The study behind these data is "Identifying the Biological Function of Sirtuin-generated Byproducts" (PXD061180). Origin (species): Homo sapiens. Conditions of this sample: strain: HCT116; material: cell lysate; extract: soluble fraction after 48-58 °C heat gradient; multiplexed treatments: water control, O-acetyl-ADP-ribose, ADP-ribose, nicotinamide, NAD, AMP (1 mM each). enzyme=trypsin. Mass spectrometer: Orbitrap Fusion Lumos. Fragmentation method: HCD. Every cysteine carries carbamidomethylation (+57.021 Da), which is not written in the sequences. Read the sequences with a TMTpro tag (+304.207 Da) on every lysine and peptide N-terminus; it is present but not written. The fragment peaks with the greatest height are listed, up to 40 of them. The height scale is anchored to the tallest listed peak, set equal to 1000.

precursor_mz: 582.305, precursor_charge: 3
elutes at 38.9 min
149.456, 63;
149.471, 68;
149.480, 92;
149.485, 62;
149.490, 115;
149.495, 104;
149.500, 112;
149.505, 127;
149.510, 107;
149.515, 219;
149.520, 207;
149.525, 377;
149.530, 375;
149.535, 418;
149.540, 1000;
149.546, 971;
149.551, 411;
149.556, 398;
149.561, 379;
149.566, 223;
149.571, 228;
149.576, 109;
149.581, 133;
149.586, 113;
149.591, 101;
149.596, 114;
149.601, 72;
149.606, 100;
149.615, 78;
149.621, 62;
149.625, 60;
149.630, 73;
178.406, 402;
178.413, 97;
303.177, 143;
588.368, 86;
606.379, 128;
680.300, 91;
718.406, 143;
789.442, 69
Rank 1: LTSVSSSVDFDQR (90%)
Modifications: only the fixed ones
Calculated mass: 1743.8964 Da
Bonds covered: 3 of 12
Protein match: Mechanosensitive cation channel TMEM63B (TMEM63B, Q5T3F8)
Position in protein: 109-121
Organism: Homo sapiens
Measured neutral mass: 1743.893 Da
Peak identities: y2+ (303.177), b3-H2O+ (588.368), b3+ (606.379), y5+ (680.300)